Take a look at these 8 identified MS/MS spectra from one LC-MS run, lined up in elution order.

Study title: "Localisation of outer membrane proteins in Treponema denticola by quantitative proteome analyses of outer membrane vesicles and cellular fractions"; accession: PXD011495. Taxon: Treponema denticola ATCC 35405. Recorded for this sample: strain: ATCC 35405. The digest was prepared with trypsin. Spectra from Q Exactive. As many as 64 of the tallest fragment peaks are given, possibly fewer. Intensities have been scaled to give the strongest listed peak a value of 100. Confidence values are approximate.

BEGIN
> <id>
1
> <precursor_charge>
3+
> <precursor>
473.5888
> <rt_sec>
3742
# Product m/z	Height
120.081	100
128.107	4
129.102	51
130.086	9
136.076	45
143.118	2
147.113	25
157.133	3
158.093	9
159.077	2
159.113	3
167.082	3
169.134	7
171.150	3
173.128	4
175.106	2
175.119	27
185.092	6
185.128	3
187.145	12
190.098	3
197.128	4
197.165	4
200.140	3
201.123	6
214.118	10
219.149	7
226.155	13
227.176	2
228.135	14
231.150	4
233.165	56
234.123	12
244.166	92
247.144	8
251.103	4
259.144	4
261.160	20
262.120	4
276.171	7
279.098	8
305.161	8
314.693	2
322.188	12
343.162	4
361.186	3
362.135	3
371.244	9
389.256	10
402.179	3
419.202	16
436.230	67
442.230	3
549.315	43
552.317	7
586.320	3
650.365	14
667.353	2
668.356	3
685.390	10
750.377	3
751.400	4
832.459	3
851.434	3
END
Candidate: KFIYDTTINFR at M+1
ID confidence: 99%
Next best: n/a
Mods: none; Theoretical neutral mass: 1416.7402 Da; Protein: Ribosomal subunit interface protein, putative (TDE_1296, Q73N60); Precursor neutral mass: 1417.745 Da (M+1 peak)
Annotated peaks: 175.12 (y1+); 322.19 (y2+); 436.23 (y3+); 549.32 (y4+); 650.37 (y5+); 276.17 (b2+); 389.26 (b3+); 552.32 (b4+); 158.09 (y1-NH3+); 305.16 (y2-NH3+); 419.20 (y3-NH3+); 259.14 (b2-NH3+); 371.24 (b3-H2O+); 750.38 (b6-H2O+); 851.43 (b7-H2O+); 200.14 (IN-CO internal); 228.14 (IN internal); 233.17 (FI-CO internal); 234.12 (NF-CO internal); 251.10 (YD-CO internal); 261.16 (FI internal); 262.12 (NF internal); 279.10 (YD internal); 120.08 (imm F); 136.08 (imm Y)

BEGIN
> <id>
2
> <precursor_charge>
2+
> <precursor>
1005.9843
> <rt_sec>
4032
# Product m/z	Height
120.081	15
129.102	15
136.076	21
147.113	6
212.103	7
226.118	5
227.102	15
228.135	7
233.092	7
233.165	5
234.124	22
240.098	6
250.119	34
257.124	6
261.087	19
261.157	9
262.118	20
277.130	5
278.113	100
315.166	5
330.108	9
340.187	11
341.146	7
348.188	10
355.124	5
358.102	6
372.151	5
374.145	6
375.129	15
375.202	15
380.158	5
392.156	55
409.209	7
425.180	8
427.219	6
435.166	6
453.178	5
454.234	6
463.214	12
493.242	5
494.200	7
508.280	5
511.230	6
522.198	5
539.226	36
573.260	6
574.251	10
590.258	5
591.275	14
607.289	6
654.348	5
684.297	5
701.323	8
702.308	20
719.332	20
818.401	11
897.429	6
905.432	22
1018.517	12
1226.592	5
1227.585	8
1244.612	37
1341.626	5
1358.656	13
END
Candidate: NYNFINPELSVQQDSNK at M+1
ID confidence: 99%
Next best: n/a
Mods: none; Theoretical neutral mass: 2008.9490 Da; Protein: Alpha-2-macroglobulin family protein (TDE_2137, Q73KT0); Precursor neutral mass: 2009.954 Da (M+1 peak)
Annotated peaks: 147.11 (y1+); 261.16 (y2+); 348.19 (y3+); 463.21 (y4+); 591.28 (y5+); 719.33 (y6+); 818.40 (y7+); 905.43 (y8+); 1018.52 (y9+); 1244.61 (y11+); 1358.66 (y12+); 278.11 (b2+); 392.16 (b3+); 539.23 (b4+); 129.10 (y1-H2O+); 573.26 (y5-H2O+); 574.25 (y5-NH3+); 701.32 (y6-H2O+); 702.31 (y6-NH3+); 1226.59 (y11-H2O+); 1227.59 (y11-NH3+); 1341.63 (y12-NH3+); 261.09 (b2-NH3+); 374.15 (b3-H2O+); 375.13 (b3-NH3+); 522.20 (b4-NH3+); 250.12 (a2+); 511.23 (a4+); 212.10 (NP internal); 227.10 (PE internal); 228.14 (IN internal); 234.12 (NF-CO internal); 257.12 (QQ internal); 262.12 (NF internal); 315.17 (SVQ internal); 340.19 (PEL internal); 341.15 (NPE internal); 372.15 (QQD internal); 375.20 (NFI internal); 425.18 (YNF internal); 427.22 (PELS internal); 654.35 (PELSVQ internal); 120.08 (imm F); 136.08 (imm Y)

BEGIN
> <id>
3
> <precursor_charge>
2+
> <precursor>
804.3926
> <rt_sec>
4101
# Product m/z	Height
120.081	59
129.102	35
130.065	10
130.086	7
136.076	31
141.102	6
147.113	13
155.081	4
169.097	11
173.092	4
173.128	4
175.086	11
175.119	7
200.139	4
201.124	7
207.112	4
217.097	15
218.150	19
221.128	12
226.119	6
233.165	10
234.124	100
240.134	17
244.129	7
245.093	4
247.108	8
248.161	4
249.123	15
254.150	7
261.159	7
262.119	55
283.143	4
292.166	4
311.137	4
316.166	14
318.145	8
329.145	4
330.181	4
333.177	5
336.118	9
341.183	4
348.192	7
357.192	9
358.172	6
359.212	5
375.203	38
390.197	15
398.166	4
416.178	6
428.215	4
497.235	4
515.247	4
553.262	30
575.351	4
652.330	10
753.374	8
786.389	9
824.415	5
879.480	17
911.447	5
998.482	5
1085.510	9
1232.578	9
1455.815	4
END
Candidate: NFIFSSSATVYGDAK at M+1
ID confidence: 99%
Next best: n/a
Mods: none; Theoretical neutral mass: 1605.7675 Da; Protein: UDP-glucose 4-epimerase (galE, Q73LV9); Precursor neutral mass: 1606.771 Da (M+1 peak)
Annotated peaks: 147.11 (y1+); 218.15 (y2+); 333.18 (y3+); 390.20 (y4+); 553.26 (y5+); 652.33 (y6+); 753.37 (y7+); 824.42 (y8+); 911.45 (y9+); 998.48 (y10+); 1085.51 (y11+); 1232.58 (y12+); 262.12 (b2+); 375.20 (b3+); 129.10 (y1-H2O+); 130.09 (y1-NH3+); 200.14 (y2-H2O+); 201.12 (y2-NH3+); 245.09 (b2-NH3+); 357.19 (b3-H2O+); 358.17 (b3-NH3+); 234.12 (a2+); 155.08 (AT-H2O internal); 173.09 (AT internal); 233.17 (FI-CO internal); 261.16 (FI internal); 330.18 (IFS-H2O internal); 336.12 (YGD internal); 348.19 (IFS internal); 120.08 (imm F); 136.08 (imm Y)

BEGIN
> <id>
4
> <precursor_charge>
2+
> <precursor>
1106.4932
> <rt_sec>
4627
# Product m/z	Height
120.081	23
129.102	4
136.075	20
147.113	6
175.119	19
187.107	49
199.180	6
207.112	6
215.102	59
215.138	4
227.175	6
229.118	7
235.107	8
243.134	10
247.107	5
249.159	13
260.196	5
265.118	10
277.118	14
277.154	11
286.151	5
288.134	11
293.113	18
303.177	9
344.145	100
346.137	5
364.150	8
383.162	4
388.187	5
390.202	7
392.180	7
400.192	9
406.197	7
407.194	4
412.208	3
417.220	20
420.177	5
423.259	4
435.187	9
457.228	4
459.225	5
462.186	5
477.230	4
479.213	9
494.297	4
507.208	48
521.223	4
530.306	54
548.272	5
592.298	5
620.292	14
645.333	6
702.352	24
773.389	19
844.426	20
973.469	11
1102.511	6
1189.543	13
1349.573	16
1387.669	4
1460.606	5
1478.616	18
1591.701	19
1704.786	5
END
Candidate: DVEYIIEC[Carbamidomethyl]SEEAAGDINQR at M+1
ID confidence: 90%
Next best: n/a
Mods: carbamidomethylation on C8; Theoretical neutral mass: 2209.9797 Da; Protein: Glycine reductase complex protein GrdC (grdC, Q73R51); Precursor neutral mass: 2210.972 Da (M+1 peak)
Annotated peaks: 175.12 (y1+); 303.18 (y2+); 417.22 (y3+); 530.31 (y4+); 645.33 (y5+); 702.35 (y6+); 773.39 (y7+); 844.43 (y8+); 973.47 (y9+); 1102.51 (y10+); 1189.54 (y11+); 1349.57 (y12+); 1478.62 (y13+); 1591.70 (y14+); 1704.79 (y15+); 215.10 (b2+); 344.15 (b3+); 507.21 (b4+); 620.29 (b5+); 286.15 (y2-NH3+); 400.19 (y3-NH3+); 1460.61 (y13-H2O+); 187.11 (a2+); 479.21 (a4+); 592.30 (a5+); 199.18 (II-CO internal); 215.14 (IE-CO internal); 227.18 (II internal); 229.12 (VE internal); 243.13 (IE internal); 249.16 (YI-CO internal); 265.12 (EY-CO internal); 277.15 (YI internal); 293.11 (EY internal); 388.19 (EYI-H2O internal); 392.18 (VEY internal); 406.20 (EYI internal); 136.08 (imm Y)

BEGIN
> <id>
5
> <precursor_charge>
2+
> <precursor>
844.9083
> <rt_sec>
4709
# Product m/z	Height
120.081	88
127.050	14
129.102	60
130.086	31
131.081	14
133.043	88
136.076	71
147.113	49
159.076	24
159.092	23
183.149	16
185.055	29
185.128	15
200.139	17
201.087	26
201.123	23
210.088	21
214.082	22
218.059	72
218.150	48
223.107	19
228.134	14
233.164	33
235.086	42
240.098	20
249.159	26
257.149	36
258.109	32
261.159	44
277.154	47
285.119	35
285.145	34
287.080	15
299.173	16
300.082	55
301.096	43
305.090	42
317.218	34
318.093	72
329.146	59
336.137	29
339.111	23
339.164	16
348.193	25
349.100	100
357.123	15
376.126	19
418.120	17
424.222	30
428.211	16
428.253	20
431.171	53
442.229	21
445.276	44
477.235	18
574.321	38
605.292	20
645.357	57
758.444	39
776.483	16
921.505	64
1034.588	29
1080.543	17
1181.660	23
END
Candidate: ASC[Carbamidomethyl]GMFIYLAEQVAK at M+1
ID confidence: 90%
Next best: n/a
Mods: carbamidomethylation on C3; Theoretical neutral mass: 1686.8109 Da; Protein: Uncharacterized protein (TDE_2439, Q73JP3); Precursor neutral mass: 1687.802 Da (M+1 peak)
Annotated peaks: 147.11 (y1+); 218.15 (y2+); 317.22 (y3+); 445.28 (y4+); 574.32 (y5+); 645.36 (y6+); 758.44 (y7+); 921.51 (y8+); 1034.59 (y9+); 1181.66 (y10+); 159.08 (b2+); 376.13 (b4+); 129.10 (y1-H2O+); 130.09 (y1-NH3+); 200.14 (y2-H2O+); 201.12 (y2-NH3+); 428.25 (y4-NH3+); 301.10 (b3-H2O+); 131.08 (a2+); 287.08 (SC[Carbamidomethyl]G-H2O internal); 299.17 (QVA internal); 305.09 (SC[Carbamidomethyl]G internal); 329.15 (AEQ internal); 336.14 (GMF internal); 348.19 (YLA internal); 349.10 (C[Carbamidomethyl]GM internal); 424.22 (FIY internal); 428.21 (AEQV internal); 442.23 (LAEQ internal); 477.24 (YLAE internal); 120.08 (imm F); 133.04 (imm C(cam)); 136.08 (imm Y)

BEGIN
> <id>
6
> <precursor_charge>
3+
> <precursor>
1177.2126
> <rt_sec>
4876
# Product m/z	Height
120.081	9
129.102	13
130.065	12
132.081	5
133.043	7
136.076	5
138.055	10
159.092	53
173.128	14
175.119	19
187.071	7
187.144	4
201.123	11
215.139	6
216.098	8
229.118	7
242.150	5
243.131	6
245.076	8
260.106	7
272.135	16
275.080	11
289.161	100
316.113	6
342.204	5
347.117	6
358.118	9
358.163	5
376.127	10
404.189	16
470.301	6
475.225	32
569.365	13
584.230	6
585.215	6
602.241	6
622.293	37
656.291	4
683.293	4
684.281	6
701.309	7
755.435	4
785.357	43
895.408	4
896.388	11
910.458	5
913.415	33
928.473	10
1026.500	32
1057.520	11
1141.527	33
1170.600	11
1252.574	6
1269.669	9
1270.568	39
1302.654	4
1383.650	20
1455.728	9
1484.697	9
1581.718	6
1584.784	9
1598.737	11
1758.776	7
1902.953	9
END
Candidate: SLDDNGVKVELVADEWC[Carbamidomethyl]NTLEDIQYFADNR at M+1
ID confidence: 99%
Next best: n/a
Mods: carbamidomethylation on C17; Theoretical neutral mass: 3527.6151 Da; Protein: methylaspartate ammonia-lyase (TDE_2235, Q73KI3); Precursor neutral mass: 3528.616 Da (M+1 peak)
Annotated peaks: 175.12 (y1+); 289.16 (y2+); 404.19 (y3+); 475.23 (y4+); 622.29 (y5+); 785.36 (y6+); 913.42 (y7+); 1026.50 (y8+); 1141.53 (y9+); 1270.57 (y10+); 1383.65 (y11+); 1484.70 (y12+); 1598.74 (y13+); 1758.78 (y14+); 201.12 (b2+); 602.24 (b6+); 701.31 (b7+); 928.47 (b9+); 1057.52 (b10+); 1170.60 (b11+); 1269.67 (b12+); 1455.73 (b14+); 1584.78 (b15+); 272.14 (y2-NH3+); 895.41 (y7-H2O+); 896.39 (y7-NH3+); 1581.72 (y13-NH3+); 584.23 (b6-H2O+); 585.22 (b6-NH3+); 683.29 (b7-H2O+); 684.28 (b7-NH3+); 910.46 (b9-H2O+); 173.13 (a2+); 187.07 (AD internal); 187.14 (TL-CO internal); 215.14 (TL internal); 216.10 (NT internal); 229.12 (LD internal); 242.15 (IQ internal); 243.13 (EL internal); 245.08 (DE internal); 275.08 (C[Carbamidomethyl]N internal); 316.11 (ADE internal); 342.20 (VEL internal); 347.12 (WC[Carbamidomethyl] internal); 358.12 (C[Carbamidomethyl]NT-H2O internal); 358.16 (LED internal); 376.13 (C[Carbamidomethyl]NT internal); 120.08 (imm F); 133.04 (imm C(cam)); 136.08 (imm Y); 159.09 (imm W)

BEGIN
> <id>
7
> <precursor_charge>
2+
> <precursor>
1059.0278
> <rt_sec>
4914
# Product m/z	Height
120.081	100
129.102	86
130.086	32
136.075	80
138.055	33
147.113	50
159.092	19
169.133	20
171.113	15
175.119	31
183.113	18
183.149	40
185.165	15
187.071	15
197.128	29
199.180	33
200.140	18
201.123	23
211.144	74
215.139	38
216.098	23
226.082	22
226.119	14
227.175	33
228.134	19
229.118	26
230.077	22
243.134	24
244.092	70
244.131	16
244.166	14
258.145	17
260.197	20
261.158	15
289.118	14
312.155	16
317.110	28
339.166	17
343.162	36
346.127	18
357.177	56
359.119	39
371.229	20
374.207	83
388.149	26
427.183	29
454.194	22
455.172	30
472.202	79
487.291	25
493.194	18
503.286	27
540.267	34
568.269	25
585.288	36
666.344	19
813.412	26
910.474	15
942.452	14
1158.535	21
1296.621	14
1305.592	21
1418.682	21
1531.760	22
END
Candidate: LDNEIILFSEEFYNELK at M+1
ID confidence: 99%
Next best: n/a
Mods: none; Theoretical neutral mass: 2115.0412 Da; Protein: Lipoprotein, putative (TDE_2015, Q73L50); Precursor neutral mass: 2116.041 Da (M+1 peak)
Annotated peaks: 147.11 (y1+); 260.20 (y2+); 503.29 (y4+); 666.34 (y5+); 813.41 (y6+); 942.45 (y7+); 1158.54 (y9+); 1305.59 (y10+); 1418.68 (y11+); 1531.76 (y12+); 229.12 (b2+); 343.16 (b3+); 472.20 (b4+); 585.29 (b5+); 129.10 (y1-H2O+); 130.09 (y1-NH3+); 371.23 (y3-H2O+); 454.19 (b4-H2O+); 455.17 (b4-NH3+); 201.12 (a2+); 339.17 (NEI-H2O internal); 357.18 (NEI internal); 359.12 (DNE internal); 493.19 (FSEE internal); 120.08 (imm F); 136.08 (imm Y)

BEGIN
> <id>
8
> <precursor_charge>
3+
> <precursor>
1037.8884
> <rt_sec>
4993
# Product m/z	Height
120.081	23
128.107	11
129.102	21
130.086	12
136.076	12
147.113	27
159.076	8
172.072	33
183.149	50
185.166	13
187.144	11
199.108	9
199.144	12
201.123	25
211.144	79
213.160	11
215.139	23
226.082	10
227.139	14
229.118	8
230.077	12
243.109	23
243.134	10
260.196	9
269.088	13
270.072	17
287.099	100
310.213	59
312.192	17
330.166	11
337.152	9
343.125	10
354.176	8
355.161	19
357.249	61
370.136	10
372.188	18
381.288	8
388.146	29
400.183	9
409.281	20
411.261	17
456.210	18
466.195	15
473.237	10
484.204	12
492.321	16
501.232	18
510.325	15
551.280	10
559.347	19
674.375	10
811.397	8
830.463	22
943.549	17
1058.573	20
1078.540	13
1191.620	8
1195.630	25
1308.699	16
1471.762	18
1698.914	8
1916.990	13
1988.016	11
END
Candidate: GNDITPLVVTLASMNLYLHDIGVDTTPIK at M+1
ID confidence: 99%
Next best: n/a
Mods: none; Theoretical neutral mass: 3109.6369 Da; Protein: site-specific DNA-methyltransferase (adenine-specific) (hsdM-2, Q73J30); Precursor neutral mass: 3110.643 Da (M+1 peak)
Annotated peaks: 147.11 (y1+); 260.20 (y2+); 357.25 (y3+); 559.35 (y5+); 674.38 (y6+); 830.46 (y8+); 943.55 (y9+); 1058.57 (y10+); 1195.63 (y11+); 1308.70 (y12+); 1471.76 (y13+); 1698.91 (y15+); 1916.99 (y17+); 1988.02 (y18+); 172.07 (b2+); 287.10 (b3+); 400.18 (b4+); 501.23 (b5+); 129.10 (y1-H2O+); 130.09 (y1-NH3+); 269.09 (b3-H2O+); 270.07 (b3-NH3+); 484.20 (b5-NH3+); 372.19 (a4+); 473.24 (a5+); 159.08 (AS internal); 183.15 (PL-CO internal); 185.17 (LV-CO internal); 187.14 (IT-CO internal); 199.11 (TP internal); 199.14 (VV internal); 201.12 (VT internal); 211.14 (PL internal); 213.16 (LV internal); 215.14 (IT internal); 229.12 (DI internal); 230.08 (ND internal); 310.21 (PLV internal); 312.19 (ITP internal); 330.17 (DIT internal); 409.28 (PLVV internal); 411.26 (TPLV internal); 510.33 (PLVVT internal); 136.08 (imm Y)